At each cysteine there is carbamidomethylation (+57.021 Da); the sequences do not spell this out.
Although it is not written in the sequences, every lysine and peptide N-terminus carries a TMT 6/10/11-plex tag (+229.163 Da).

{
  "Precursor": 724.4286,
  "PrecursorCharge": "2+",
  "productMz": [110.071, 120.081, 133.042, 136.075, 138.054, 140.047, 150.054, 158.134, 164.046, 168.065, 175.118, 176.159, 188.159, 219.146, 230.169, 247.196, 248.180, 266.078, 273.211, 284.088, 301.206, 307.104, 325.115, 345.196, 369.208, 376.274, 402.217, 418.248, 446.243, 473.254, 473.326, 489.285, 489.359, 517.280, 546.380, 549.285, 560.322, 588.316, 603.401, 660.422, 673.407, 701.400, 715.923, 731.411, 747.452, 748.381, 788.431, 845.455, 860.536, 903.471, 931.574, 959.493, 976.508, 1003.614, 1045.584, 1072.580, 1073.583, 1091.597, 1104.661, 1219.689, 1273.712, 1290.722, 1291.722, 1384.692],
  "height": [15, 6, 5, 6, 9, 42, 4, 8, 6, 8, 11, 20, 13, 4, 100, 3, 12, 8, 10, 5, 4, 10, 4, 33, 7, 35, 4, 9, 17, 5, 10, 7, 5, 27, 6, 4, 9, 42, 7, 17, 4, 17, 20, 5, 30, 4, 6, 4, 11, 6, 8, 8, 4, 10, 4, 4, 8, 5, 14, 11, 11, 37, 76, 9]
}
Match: DTAALSGGGLK (0.99)
PTMs: only the fixed ones; Calculated monoisotopic mass: 1446.8448 Da; Share of listed intensity explained: 47%; Bond coverage: 10 of 10; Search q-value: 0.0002; From protein: Sorting nexin-2 (NEMVEDRAFT_v1g134716, A7SW17); Position in protein: 144-154; Taxon: Nematostella vectensis; Precursor neutral mass: 1446.843 Da; Residues whose order the peaks leave open: none
Matched peaks: 230.17: tag ion, 588.32: b4, 376.27: y1, 345.20: b1, 747.45: y6, 517.28: b3, 701.40: b5, 660.42: y5, 446.24: b2, 860.54: y7, 418.25: a2, 560.32: a4, 931.57: y8, 959.49: b9, 489.29: a3, 603.40: y4, 546.38: y3, 788.43: b6, 489.36: y2, 1072.58: b10, 845.46: b7, 673.41: a5

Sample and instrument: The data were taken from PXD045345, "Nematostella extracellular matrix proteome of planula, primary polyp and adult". The sample is from Nematostella vectensis. Recorded for this sample: material: decellularized mesoglea (extracellular matrix). The protein sample was treated with trypsin for digestion. The instrument was Q Exactive.